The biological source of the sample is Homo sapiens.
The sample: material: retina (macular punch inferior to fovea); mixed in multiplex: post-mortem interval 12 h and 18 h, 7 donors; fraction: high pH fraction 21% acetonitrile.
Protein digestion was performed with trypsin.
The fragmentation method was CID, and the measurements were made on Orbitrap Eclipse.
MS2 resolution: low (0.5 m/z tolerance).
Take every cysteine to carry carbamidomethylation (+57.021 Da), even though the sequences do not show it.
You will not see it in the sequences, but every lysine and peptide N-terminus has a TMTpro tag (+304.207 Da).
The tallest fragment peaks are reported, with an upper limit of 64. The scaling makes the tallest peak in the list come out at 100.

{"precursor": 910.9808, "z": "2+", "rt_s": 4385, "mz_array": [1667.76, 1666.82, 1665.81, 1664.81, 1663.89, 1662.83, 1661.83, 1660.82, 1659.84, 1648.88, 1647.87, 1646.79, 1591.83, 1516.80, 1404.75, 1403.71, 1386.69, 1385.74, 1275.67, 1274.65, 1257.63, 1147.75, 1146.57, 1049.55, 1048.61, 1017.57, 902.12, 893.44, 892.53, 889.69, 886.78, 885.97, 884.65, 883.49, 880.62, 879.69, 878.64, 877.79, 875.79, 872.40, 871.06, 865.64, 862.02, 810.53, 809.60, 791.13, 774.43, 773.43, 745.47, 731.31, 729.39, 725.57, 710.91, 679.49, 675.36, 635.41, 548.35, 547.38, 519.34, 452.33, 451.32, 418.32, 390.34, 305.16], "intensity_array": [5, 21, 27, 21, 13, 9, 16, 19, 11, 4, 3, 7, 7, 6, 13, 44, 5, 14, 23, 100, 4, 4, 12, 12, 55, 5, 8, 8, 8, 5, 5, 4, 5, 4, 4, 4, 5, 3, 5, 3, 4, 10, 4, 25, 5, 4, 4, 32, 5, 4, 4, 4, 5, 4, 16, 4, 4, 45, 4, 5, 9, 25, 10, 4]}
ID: IEPEPFENCLLR 0.99
Formula: C75[13C]7H130N18[15N]2O24S | Explained intensity: 59% | Backbone bonds with an ion: 6 of 11 | Precursor neutral mass: 1819.947 Da | Order taken from the database: P3-E4, P5-F6, N8-L11
Fragment assignments: 390.34 -> a1; 418.32 -> b1; 519.34 -> a2; 547.38 -> b2; 548.35 -> b2 13C; 675.36 -> y5; 745.47 -> a4; 773.43 -> b4; 774.43 -> b4 13C; 902.12 -> parent-H2O 2+; 1017.57 -> b6; 1048.61 -> y8; 1049.55 -> y8 13C; 1146.57 -> b7; 1147.75 -> b7 13C; 1257.63 -> y10-NH3; 1274.65 -> y10; 1275.67 -> y10 13C; 1385.74 -> y11-H2O; 1403.71 -> y11; 1404.75 -> y11 13C; 1516.80 -> b10-NH3; 1646.79 -> b11; 1647.87 -> b11 13C